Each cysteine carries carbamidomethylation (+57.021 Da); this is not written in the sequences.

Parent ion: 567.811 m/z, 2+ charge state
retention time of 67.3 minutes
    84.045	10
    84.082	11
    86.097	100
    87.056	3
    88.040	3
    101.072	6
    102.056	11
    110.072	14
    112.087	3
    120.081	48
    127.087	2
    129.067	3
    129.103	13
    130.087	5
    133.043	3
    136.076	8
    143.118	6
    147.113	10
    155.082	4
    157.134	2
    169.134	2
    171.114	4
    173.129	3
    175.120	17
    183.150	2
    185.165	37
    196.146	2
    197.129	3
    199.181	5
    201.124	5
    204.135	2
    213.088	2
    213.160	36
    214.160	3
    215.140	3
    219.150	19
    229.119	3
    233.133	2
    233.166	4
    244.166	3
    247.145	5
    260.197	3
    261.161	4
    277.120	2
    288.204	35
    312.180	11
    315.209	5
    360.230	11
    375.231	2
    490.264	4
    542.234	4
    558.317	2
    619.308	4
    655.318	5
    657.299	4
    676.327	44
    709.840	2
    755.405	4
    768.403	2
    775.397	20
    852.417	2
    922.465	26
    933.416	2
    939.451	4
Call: VLFVGESDIR (99%)
Modifications: none | Molecular formula: C51H83N13O16 | Explained intensity: 71% | Cleavages seen: 7 of 9 | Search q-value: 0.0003 | Neutral mass: 1133.607 Da | Stretches of unproven order: V1-L2, S7-D8
Fragment matches: 175.120: y1 +R | 288.204: y2 +I | 490.264: y4 +SD | 619.308: y5 +E | 676.327: y6 +G | 775.397: y7 +V | 922.465: y8 +F | 213.160: b2 +VL | 360.230: b3 +F | 185.165: a2 | 201.124: int(DI-CO) | 219.150: int(FV-CO) | 229.119: int(DI) | 233.166: int(LF-CO) | 247.145: int(FV) | 261.161: int(LF) | 84.045: immonium E-H2O | 86.097: immonium L/I | 88.040: immonium D | 102.056: immonium E | 112.087: immonium R-NH3 | 120.081: immonium F

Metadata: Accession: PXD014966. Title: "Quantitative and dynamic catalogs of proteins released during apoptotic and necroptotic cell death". The sample derives from Homo sapiens. Experimental condition: time: 7 h; method: label-free. Proteins were proteolysed with trypsin. Fragmentation was done with HCD.